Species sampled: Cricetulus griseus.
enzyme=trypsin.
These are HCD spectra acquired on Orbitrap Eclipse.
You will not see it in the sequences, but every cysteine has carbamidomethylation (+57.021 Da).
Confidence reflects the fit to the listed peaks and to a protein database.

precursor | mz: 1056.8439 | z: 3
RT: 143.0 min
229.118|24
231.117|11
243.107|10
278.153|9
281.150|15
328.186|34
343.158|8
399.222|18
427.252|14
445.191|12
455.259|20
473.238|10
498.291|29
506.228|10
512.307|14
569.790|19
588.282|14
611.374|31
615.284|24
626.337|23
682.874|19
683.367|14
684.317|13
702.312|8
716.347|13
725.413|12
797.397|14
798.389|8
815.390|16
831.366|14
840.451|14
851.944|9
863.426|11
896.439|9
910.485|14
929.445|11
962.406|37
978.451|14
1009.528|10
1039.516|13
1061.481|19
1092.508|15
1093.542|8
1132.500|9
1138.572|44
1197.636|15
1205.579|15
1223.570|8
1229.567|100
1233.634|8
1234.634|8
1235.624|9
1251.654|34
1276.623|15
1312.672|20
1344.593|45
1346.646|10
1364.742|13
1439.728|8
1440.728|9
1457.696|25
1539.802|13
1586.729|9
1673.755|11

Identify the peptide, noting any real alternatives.
#1 VINQPDQTLEILMSELDPAVMDQFYMK, probability 0.99

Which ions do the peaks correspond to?
278.153 is y2, 588.282 is y4, 716.347 is y5, 831.366 is y6, 962.406 is y7, 1061.481 is y8, 1132.500 is y9, 1229.567 is y10, 615.284 is y10 2+, 1344.593 is y11, 1457.696 is y12, 1586.729 is y13, 1673.755 is y14, 455.259 is b4, 896.439 is b8, 1009.528 is b9, 1138.572 is b10, 1251.654 is b11, 1364.742 is b12, 1233.634 is b11-H2O, 1234.634 is b11-NH3, 229.118 is int LD, 231.117 is int VM, 243.107 is int NQ, 445.191 is int SELD, 684.317 is int PDQTLE

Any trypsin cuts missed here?
None were missed.

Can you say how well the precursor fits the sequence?
The error is -4.1 ppm relative to the theoretical m/z of 1056.8482.